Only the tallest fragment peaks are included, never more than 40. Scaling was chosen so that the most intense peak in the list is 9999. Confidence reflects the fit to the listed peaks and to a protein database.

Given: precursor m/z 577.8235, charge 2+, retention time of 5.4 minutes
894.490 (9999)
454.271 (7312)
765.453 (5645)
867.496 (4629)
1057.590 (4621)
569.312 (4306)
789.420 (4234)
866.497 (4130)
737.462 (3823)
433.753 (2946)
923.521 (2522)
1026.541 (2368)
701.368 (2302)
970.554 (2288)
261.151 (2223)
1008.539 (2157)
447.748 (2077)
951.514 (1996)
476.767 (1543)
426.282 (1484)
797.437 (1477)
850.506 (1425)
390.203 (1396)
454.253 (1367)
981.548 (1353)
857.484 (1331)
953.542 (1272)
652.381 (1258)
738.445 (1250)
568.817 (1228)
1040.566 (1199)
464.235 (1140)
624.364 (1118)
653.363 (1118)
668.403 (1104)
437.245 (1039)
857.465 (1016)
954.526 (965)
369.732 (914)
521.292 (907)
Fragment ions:
* 261.151 = y3
* 390.203 = y4
* 701.368 = y7
* 857.484 = y8
* 970.554 = y9
* 1057.590 = y10
* 454.271 = b4
* 652.381 = b6
* 765.453 = b7
* 894.490 = b8
* 447.748 = b8^2
* 951.514 = b9
* 1008.539 = b10
* 953.542 = y9-NH3
* 476.767 = y9-H2O^2
* 1040.566 = y10-NH3
* 437.245 = b4-NH3
* 737.462 = a7
* 866.497 = a8
* 923.521 = a9
* 568.817 = prec-H2O^2
* 569.312 = prec-NH3^2
Rank 1: PSIRPTLEGGK
Conf.: very strong, 99%
Chemical formula: C50H87N15O16
Calculated mass: 1153.6455 Da
Error: -11.3 ppm
Explained intensity: 68%

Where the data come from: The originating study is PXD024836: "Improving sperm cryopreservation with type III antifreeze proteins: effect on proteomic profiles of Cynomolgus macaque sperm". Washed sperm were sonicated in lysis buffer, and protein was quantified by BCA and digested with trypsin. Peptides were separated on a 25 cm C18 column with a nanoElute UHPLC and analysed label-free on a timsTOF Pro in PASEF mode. Conditions of this sample: organism: Macaca fascicularis; material: sperm. The digest was prepared with trypsin. Run on timsTOF Pro.